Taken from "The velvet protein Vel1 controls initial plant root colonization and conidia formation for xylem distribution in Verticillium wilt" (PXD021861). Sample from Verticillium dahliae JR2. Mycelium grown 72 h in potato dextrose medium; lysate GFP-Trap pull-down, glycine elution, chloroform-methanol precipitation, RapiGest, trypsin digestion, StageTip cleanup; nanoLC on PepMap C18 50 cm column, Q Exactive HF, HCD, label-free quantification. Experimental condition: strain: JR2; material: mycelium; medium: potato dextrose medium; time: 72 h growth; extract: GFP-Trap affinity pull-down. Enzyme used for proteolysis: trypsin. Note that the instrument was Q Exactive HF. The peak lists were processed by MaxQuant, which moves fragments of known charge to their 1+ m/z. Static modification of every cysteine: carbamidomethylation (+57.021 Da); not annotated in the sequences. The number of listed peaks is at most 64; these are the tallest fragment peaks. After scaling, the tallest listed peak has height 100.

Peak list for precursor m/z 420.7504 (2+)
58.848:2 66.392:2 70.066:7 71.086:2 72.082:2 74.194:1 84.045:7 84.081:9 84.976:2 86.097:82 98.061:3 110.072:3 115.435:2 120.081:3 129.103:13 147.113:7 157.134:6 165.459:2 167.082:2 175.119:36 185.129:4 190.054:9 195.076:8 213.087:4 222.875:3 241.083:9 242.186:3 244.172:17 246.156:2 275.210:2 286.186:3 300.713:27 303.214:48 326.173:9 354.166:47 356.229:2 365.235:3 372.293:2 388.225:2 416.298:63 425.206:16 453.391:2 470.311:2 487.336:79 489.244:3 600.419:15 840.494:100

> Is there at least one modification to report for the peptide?
Yes, the following: cyclisation to pyroglutamate on the N-terminus.

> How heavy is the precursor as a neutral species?
839.486 Da = 2 × (m/z − 1.00728).

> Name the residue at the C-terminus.
Arginine, symbol R.

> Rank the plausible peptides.
[-17.0265]-QELALKR (very strong)

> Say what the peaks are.
175.119 is y1, 303.214 is y2, 416.298 is y3, 487.336 is y4, 244.172 is y4(2+), 600.419 is y5, 300.713 is y5(2+), 365.235 is y6(2+), 241.083 is b2, 354.166 is b3, 425.206 is b4, 286.186 is y2-NH3, 470.311 is y4-NH3, 356.229 is y6-H2O(2+), 84.045 is a1, 213.087 is a2, 326.173 is a3, 840.494 is p, 157.134 is int. LA-CO, 185.129 is int. LA, 242.186 is int. LK, 84.081 is imm. K-NH3, 86.097 is imm. L/I

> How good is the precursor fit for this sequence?
Calculated m/z 420.7505 implies an error of -0.3 ppm.